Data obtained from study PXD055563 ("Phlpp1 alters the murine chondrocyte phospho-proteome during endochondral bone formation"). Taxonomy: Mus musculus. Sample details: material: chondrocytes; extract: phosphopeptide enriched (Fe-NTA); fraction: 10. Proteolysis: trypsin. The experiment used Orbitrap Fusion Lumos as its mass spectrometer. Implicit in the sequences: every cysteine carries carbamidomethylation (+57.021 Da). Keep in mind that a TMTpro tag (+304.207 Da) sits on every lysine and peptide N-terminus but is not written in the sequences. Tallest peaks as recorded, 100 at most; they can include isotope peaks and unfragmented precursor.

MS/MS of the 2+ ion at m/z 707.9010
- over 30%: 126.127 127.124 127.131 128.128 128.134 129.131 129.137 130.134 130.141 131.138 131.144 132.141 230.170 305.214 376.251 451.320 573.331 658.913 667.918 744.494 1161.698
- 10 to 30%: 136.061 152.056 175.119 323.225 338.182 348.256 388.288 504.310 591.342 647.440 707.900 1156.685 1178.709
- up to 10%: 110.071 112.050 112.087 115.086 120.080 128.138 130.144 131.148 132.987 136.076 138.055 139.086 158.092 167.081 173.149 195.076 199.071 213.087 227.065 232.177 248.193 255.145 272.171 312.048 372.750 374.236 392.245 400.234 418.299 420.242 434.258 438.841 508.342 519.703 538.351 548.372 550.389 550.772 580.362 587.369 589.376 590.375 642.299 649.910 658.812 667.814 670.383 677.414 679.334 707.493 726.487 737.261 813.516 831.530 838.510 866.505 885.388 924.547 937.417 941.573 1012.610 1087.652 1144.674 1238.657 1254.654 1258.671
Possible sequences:
1. AQS(ph)PPVK: 99%
Modified residues: phosphorylation on S3
Chemical formula: C48[13C]14H106N11[15N]4O19P
Share of listed intensity explained: 74%
Backbone bonds with an ion: 6 of 6
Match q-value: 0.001
From protein: Kinesin-like protein KIFC3 (Kifc3, O35231)
Measured neutral mass: 1413.787 Da
Residues whose order the peaks leave open: none
Peak annotations: 126.127 [reporter], 127.124 [reporter], 127.131 [reporter], 128.128 [reporter], 128.134 [reporter], 128.138 [reporter], 129.131 [reporter], 129.137 [reporter], 130.134 [reporter], 130.141 [reporter], 130.144 [reporter], 131.138 [reporter], 131.144 [reporter], 131.148 [reporter], 132.141 [reporter], 305.214 [intact tag], 348.256 [a1], 372.750 [y4^2+], 376.251 [b1], 451.320 [y1], 504.310 [b2], 550.389 [y2], 573.331 [b3-H3PO4], 647.440 [y3], 658.913 [prec-H3PO4^2+], 670.383 [b4-H3PO4], 707.900 [prec^2+], 726.487 [y4-H2O], 744.494 [y4], 813.516 [y5-H3PO4], 866.505 [b6-H3PO4], 941.573 [y6-H3PO4]